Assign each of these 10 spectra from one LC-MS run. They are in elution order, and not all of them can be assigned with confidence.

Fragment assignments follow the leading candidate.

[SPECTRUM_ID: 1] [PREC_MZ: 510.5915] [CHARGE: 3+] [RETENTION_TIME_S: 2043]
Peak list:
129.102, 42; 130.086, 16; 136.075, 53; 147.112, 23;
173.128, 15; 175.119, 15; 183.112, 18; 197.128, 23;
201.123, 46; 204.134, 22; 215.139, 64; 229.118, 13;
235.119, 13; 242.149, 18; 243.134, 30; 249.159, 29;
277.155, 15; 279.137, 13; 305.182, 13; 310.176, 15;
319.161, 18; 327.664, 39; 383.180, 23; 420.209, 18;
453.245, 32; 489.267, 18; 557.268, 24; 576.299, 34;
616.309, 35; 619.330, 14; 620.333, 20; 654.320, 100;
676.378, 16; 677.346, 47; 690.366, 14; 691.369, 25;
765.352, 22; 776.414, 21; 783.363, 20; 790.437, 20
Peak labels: none
Leading candidate: unidentified

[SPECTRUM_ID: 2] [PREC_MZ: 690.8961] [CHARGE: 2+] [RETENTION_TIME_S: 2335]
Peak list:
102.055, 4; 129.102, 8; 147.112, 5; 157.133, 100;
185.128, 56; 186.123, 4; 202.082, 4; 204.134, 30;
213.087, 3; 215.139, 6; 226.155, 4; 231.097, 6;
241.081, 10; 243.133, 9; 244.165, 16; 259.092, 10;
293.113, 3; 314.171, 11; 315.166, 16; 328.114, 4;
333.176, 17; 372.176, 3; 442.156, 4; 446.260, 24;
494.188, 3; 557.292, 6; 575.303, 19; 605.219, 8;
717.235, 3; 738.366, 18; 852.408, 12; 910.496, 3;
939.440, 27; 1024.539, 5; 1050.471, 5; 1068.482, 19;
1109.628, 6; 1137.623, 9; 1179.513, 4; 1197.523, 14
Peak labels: 147.112 y1 +K; 244.165 y2 +P; 1024.539 b9; 1137.623 b10 +L; 129.102 y1-H2O; 226.155 y2-H2O; 1109.628 a10; 102.055 E immonium
Leading candidate: VLSRPEVDQLPK
Estimated probability: 75%

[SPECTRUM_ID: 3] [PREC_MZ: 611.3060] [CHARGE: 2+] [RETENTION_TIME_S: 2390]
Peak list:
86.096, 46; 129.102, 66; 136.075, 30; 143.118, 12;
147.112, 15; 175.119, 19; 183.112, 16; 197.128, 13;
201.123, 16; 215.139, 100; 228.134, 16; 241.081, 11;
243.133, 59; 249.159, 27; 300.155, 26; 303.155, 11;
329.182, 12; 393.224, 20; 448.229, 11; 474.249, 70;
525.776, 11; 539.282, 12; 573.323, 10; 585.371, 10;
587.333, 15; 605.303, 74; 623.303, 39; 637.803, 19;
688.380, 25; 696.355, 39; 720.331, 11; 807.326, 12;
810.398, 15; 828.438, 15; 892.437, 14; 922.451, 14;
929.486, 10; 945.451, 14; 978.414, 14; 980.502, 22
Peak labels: 175.119 y1 +R; 474.249 y4 +PMA; 587.333 y5 +L; 688.380 y6 +T; 892.437 y8 +GM(+15.99); 228.134 b3 +GAV; 329.182 b4 +T; 828.438 y8-CH4SO; 929.486 y9-CH4SO; 86.096 L/I immonium
Leading candidate: GAVTGM(+15.99)TLPMAR selected as M+1
Estimated probability: 90%

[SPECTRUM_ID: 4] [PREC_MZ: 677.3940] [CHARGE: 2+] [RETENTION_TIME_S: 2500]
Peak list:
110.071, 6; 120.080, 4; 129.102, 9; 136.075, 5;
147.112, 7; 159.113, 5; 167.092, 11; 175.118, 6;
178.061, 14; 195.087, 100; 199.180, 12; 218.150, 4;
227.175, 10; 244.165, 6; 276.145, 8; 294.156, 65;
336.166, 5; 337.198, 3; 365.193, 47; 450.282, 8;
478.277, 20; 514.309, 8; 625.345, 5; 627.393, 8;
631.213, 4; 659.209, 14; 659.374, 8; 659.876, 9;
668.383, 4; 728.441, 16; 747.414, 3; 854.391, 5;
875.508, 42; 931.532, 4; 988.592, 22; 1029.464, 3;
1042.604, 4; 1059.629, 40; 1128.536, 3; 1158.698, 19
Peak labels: 147.112 y1 +K; 244.165 y2 +P; 514.309 y4 +NR; 627.393 y5 +L; 728.441 y6 +T; 875.508 y7 +F; 988.592 y8 +I; 1059.629 y9 +A; 1158.698 y10 +V; 195.087 b2 +GH; 294.156 b3 +V; 365.193 b4 +A; 478.277 b5 +I; 625.345 b6 +F; 129.102 y1-H2O; 1042.604 y9-NH3; 276.145 b3-H2O; 167.092 a2; 337.198 a4; 450.282 a5; 668.383 precursor-NH3++; 110.071 H immonium; 120.080 F immonium
Leading candidate: GHVAIFTLNRPK selected as M+1
Estimated probability: 99%

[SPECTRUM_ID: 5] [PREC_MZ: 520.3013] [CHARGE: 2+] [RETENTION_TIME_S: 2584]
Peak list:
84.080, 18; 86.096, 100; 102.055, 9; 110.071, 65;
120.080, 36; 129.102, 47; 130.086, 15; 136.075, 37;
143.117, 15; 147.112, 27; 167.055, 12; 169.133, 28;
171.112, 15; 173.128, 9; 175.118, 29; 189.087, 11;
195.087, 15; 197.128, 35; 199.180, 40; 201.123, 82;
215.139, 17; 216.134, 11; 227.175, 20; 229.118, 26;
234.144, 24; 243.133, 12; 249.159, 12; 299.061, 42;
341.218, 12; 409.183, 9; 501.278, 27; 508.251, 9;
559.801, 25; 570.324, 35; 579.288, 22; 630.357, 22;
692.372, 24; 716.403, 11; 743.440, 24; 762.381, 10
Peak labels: 147.112 y1 +K; 234.144 y2 +S; 195.087 b2 +HG; 409.183 b4 +DV; 508.251 b5 +V; 579.288 b6 +A; 692.372 b7 +L; 129.102 y1-H2O; 130.086 y1-NH3; 216.134 y2-H2O; 84.080 K-NH3 immonium; 86.096 L/I immonium; 110.071 H immonium
Leading candidate: HGDVVALISK selected as M+1
Estimated probability: 99%

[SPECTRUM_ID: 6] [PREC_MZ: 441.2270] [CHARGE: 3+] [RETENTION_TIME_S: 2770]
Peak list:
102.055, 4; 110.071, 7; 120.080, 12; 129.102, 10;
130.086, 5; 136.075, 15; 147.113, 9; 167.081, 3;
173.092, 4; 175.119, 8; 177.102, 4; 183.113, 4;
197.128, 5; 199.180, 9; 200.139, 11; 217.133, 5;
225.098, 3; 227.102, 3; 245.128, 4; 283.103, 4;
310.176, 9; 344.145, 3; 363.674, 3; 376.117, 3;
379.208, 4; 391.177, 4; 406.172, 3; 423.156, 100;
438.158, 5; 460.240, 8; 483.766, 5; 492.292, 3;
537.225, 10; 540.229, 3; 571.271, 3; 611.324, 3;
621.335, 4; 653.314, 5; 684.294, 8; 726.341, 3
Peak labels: 147.113 y1 +K; 460.240 y4 +PSE; 726.341 y6 +HE; 363.674 y6++; 129.102 y1-H2O; 130.086 y1-NH3; 173.092 y3-H2O++; 571.271 y5-H2O; 199.180 a2; 102.055 E immonium; 110.071 H immonium; 120.080 F immonium; 136.075 Y immonium
Leading candidate: LLGFYHEPSEK selected as M+2
Estimated probability: 60%

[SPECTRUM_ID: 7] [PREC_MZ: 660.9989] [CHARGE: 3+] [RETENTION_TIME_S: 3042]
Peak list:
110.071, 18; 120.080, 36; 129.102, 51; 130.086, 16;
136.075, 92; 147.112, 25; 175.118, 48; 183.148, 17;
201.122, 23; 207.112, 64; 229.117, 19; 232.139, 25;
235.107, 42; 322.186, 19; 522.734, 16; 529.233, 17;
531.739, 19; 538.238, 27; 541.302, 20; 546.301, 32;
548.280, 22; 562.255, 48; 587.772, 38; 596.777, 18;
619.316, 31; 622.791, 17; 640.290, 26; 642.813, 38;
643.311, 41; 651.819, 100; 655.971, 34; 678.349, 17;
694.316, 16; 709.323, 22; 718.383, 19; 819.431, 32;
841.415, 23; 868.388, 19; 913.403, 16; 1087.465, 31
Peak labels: 175.118 y1 +R; 322.186 y2 +F; 548.280 y4 +PE; 619.316 y5 +A; 718.383 y6 +V; 819.431 y7 +T; 531.739 b10++; 522.734 b10-H2O++; 622.791 b12-H2O++; 110.071 H immonium; 120.080 F immonium
Leading candidate: GTDWHGHVTAVTVAPEFR selected as M+1
Estimated probability: 90%

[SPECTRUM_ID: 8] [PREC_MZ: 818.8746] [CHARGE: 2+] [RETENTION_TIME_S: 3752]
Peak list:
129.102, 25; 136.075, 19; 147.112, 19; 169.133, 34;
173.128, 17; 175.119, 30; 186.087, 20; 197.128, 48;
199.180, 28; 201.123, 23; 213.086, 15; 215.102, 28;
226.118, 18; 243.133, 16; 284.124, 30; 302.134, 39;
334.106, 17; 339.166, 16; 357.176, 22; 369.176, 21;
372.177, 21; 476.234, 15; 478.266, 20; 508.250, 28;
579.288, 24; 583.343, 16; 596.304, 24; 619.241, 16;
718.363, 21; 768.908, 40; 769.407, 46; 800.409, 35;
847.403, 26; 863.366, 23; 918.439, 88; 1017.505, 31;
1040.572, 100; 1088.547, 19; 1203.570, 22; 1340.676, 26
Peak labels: 147.112 y1 +K; 476.234 y4 +EAE; 718.363 y6 +IE; 847.403 y7 +E; 918.439 y8 +A; 1017.505 y9 +V; 1088.547 y10 +A; 1203.570 y11 +D; 215.102 b2 +VD; 302.134 b3 +S; 619.241 b6 +MDA; 129.102 y1-H2O; 284.124 b3-H2O; 334.106 int(DSM); 357.176 int(DAVA); 372.177 int(EIE)
Leading candidate: VDSMDAVAEIEEAEK selected as M+1
Estimated probability: 99%

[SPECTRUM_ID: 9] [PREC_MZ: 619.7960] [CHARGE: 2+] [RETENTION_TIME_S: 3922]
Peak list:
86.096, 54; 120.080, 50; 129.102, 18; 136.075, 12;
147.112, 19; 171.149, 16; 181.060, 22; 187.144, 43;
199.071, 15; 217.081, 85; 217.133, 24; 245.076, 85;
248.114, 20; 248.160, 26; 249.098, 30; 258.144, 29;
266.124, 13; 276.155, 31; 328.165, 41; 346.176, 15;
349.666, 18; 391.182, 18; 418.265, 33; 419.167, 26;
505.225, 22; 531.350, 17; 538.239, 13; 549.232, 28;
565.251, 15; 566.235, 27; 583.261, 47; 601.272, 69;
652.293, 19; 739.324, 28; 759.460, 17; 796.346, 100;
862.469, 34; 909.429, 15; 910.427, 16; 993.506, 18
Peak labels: 147.112 y1 +K; 248.160 y2 +T; 418.265 y4 +GI; 531.350 y5 +I; 759.460 y7 +DL; 862.469 y8 +C; 993.506 y9 +M; 245.076 b2 +DE; 129.102 y1-H2O; 217.081 a2; 86.096 L/I immonium
Leading candidate: DEMCDLIGITK selected as M+1
Estimated probability: 99%

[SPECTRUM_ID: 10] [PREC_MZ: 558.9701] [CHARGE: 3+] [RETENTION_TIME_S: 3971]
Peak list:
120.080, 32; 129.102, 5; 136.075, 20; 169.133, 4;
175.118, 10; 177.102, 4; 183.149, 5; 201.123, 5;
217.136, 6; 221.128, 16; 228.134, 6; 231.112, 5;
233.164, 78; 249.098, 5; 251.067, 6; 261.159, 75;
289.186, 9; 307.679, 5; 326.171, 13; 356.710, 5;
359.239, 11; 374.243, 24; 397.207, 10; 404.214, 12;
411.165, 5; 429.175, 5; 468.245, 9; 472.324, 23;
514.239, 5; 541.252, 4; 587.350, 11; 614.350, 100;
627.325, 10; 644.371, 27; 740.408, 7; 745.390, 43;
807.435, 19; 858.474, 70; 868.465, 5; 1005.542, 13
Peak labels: 359.239 y3 +AVR(+14.02); 472.324 y4 +L; 587.350 y5 +D; 644.371 y6 +G; 807.435 y7 +Y; 514.239 b4; 627.325 b5 +L; 740.408 b6 +L; 868.465 b7 +Q; 231.112 b2-H2O; 221.128 a2; 120.080 F immonium; 136.075 Y immonium
Leading candidate: TFQHLLQYGDLAVR(+14.02)
Estimated probability: 45%
Alternative assignments: TFQHLLQYGD(+14.02)LAVR (confidence 10%)
These differ only in where the modification sits.

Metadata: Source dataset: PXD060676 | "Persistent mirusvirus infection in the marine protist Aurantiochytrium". Cell pellets lysed in NP-40/deoxycholate buffer, benzonase-treated, SDS/DTT denatured, alkylated, bead-based (SP3-like) cleanup, trypsin/Lys-C digestion, SPE desalting; nanoLC C18 on Orbitrap Fusion Lumos, DDA or DIA with three gas-phase m/z range injections. The enzyme used for digestion was trypsin. MS instrument: Orbitrap Fusion Lumos | fragmentation: HCD.